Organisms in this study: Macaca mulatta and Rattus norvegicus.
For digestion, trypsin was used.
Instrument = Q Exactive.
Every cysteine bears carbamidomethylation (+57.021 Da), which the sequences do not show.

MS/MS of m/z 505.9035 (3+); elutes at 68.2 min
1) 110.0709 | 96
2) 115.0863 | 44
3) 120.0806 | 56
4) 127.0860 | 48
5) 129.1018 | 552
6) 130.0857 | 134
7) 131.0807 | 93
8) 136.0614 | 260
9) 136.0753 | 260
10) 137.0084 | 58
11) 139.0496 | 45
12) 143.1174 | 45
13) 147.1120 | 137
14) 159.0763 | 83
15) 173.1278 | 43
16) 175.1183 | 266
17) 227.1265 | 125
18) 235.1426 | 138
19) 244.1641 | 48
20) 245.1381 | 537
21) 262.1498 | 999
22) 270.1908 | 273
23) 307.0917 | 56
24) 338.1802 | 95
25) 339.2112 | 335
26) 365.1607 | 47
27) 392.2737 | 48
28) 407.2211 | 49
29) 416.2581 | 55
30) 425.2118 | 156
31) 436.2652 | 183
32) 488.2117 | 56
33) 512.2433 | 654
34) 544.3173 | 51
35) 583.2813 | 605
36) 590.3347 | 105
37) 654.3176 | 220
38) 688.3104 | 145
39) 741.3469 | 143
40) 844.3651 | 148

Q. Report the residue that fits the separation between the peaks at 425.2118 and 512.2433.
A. The step is 87.0315; serine (S) has residue mass 87.0320 and matches it.

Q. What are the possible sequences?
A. RLS[Phospho]PPGSSAASSYR
ID confidence: very strong, 99%

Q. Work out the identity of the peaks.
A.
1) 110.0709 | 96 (unassigned)
2) 115.0863 | 44 (unassigned)
3) 120.0806 | 56 (unassigned)
4) 127.0860 | 48 (b2-NH3++)
5) 129.1018 | 552 (unassigned)
6) 130.0857 | 134 (unassigned)
7) 131.0807 | 93 (internal-SA-CO)
8) 136.0614 | 260 (unassigned)
9) 136.0753 | 260 (immonium Y)
10) 137.0084 | 58 (unassigned)
11) 139.0496 | 45 (unassigned)
12) 143.1174 | 45 (unassigned)
13) 147.1120 | 137 (unassigned)
14) 159.0763 | 83 (internal-SA)
15) 173.1278 | 43 (unassigned)
16) 175.1183 | 266 (y1)
17) 227.1265 | 125 (unassigned)
18) 235.1426 | 138 (unassigned)
19) 244.1641 | 48 (unassigned)
20) 245.1381 | 537 (unassigned)
21) 262.1498 | 999 (unassigned)
22) 270.1908 | 273 (b2)
23) 307.0917 | 56 (unassigned)
24) 338.1802 | 95 (y2)
25) 339.2112 | 335 (b3-H3PO4)
26) 365.1607 | 47 (unassigned)
27) 392.2737 | 48 (unassigned)
28) 407.2211 | 49 (unassigned)
29) 416.2581 | 55 (unassigned)
30) 425.2118 | 156 (y3)
31) 436.2652 | 183 (b4-H3PO4)
32) 488.2117 | 56 (unassigned)
33) 512.2433 | 654 (y4)
34) 544.3173 | 51 (unassigned)
35) 583.2813 | 605 (y5)
36) 590.3347 | 105 (b6-H3PO4)
37) 654.3176 | 220 (y6)
38) 688.3104 | 145 (b6)
39) 741.3469 | 143 (y7)
40) 844.3651 | 148 (b8-H2O)

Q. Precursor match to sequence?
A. A theoretical m/z of 505.9032 puts the error at +0.5 ppm.